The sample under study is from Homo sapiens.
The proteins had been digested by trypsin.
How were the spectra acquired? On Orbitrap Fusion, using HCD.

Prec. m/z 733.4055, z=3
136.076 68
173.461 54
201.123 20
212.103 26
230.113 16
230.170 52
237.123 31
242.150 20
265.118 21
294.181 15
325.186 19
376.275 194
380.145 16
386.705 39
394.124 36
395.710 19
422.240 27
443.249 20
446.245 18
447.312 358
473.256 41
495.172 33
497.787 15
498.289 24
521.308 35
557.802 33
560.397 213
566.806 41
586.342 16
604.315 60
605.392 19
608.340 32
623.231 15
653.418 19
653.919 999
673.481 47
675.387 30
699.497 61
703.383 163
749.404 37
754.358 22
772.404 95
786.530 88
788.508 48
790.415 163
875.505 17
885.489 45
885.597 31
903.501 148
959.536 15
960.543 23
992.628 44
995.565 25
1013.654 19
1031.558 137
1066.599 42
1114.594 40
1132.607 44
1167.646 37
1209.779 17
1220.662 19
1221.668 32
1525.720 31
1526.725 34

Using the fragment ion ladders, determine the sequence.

The uncharged mass of the precursor at m/z 733.4055 (3+) is 2197.195 Da.

Take water plus a proton (19.018) as the start and read the y series from the C-terminus:
y1 376.275: +357.257 = K(+229.16)
y2 447.312: +71.037 = A
y3 560.397: +113.085 = L/I
y4 673.481: +113.084 = L/I
y5 788.508: +115.027 = D
y7 1066.599: +278.091 = tentatively D + Y, or F + M, or M + M(+15.99), order unknown
y8 1167.646: +101.047 = T
From: last y ion; to: whole peptide (MH+); difference: 1030.56 = a stretch of undetermined residues

The b series goes from the N-terminus, and its starting value is a proton (1.007):
b2 446.245: +445.238 = tentatively D + T, or E + S, after taking off the terminal +229.16, order unknown
b4 604.315: +158.070 = tentatively A + S, or G + T, order unknown
b5 703.383: +99.068 = V
b6 790.415: +87.032 = S
b7 903.501: +113.086 = L/I
b8 1031.558: +128.057 = Q
b9 1132.607: +101.049 = T
b(n) 1525.720: +393.113 = a stretch of undetermined residues

What the steps support is <gap 445.238><gap 158.070>VSLQT<gap 278.091>DLLAK(+229.16); they leave the rest open. L is written for L/I.

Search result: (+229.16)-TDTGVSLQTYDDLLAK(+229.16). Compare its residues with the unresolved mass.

445.238 = (+229.16)-TD (calculated 445.238)
158.070 = TG (calculated 158.069)
278.091 = YD (calculated 278.090)
Calculated mass 2197.188 Da; observed 2197.195 Da.

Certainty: 0.99
Assignments:
y1: 376.275
y2: 447.312
y3: 560.397
y4: 673.481
y5: 788.508
y7: 1066.599
y8: 1167.646
b2: 446.245
b4: 604.315
b5: 703.383
b6: 790.415
b7: 903.501
b8: 1031.558
b9: 1132.607
b12: 1525.720
b6-H2O: 772.404
b7-H2O: 885.489
b9-H2O: 1114.594
a5: 675.387
a7: 875.505
SL internal: 201.123
QT-H2O internal: 212.103
QT internal: 230.113
TY-CO internal: 237.123
LQ internal: 242.150
TY internal: 265.118
TYD internal: 380.145
YDD internal: 394.124
TYDD internal: 495.172
imm. Y: 136.076
whole tag: 230.170
b12 isotope: 1526.725